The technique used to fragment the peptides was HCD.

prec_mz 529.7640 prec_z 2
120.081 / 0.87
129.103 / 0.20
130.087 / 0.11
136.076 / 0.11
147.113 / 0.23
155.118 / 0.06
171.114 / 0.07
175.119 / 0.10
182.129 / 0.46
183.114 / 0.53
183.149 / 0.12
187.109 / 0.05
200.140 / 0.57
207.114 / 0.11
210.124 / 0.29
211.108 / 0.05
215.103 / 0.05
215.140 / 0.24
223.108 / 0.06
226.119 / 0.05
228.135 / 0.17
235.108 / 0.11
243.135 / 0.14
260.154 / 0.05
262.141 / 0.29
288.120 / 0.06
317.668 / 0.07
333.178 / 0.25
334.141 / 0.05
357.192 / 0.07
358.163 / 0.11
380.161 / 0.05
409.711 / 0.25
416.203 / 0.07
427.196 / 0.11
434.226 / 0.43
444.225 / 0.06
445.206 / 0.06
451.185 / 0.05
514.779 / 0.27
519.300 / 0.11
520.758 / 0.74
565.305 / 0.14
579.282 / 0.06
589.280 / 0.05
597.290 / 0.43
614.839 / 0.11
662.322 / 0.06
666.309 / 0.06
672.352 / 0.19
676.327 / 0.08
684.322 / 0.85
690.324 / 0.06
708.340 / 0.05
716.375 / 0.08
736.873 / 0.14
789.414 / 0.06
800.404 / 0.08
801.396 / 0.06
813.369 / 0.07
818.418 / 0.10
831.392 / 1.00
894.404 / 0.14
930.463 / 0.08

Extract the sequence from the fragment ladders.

The precursor has m/z 529.7640 and charge 2+, which gives a neutral mass of 1057.513 Da.

y ladder, read from the C-terminal end, beginning with water plus a proton (19.018):
y1 147.113: +128.095 = K
y2 262.141: +115.028 = D
y3 333.178: +71.037 = A
y4 434.226: +101.048 = T
y5 597.290: +163.064 = Y
y6 684.322: +87.032 = S
y7 831.392: +147.070 = F
y8 930.463: +99.071 = V
Difference between MH+ and the last y ion: 128.06 = Q

The assignment is QVFSYTADK, and calculation gives its mass as 1057.508 Da.

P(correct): 99%
Fragment annotation:
y1 147.113
y2 262.141
y3 333.178
y4 434.226
y5 597.290
y6 684.322
y7 831.392
y7(2+) 416.203
y8 930.463
b2 228.135
y1-H2O 129.103
y1-NH3 130.087
y5-H2O 579.282
y6-H2O 666.309
b2-H2O 210.124
b2-NH3 211.108
b3-H2O 357.192
b4-H2O 444.225
b4-NH3 445.206
b6-H2O 708.340
b8-H2O 894.404
a2 200.140
parent-H2O(2+) 520.758
int(FS-CO) 207.114
int(FS) 235.108
int(TAD) 288.120
int(YTAD) 451.185
F immonium 120.081
Y immonium 136.076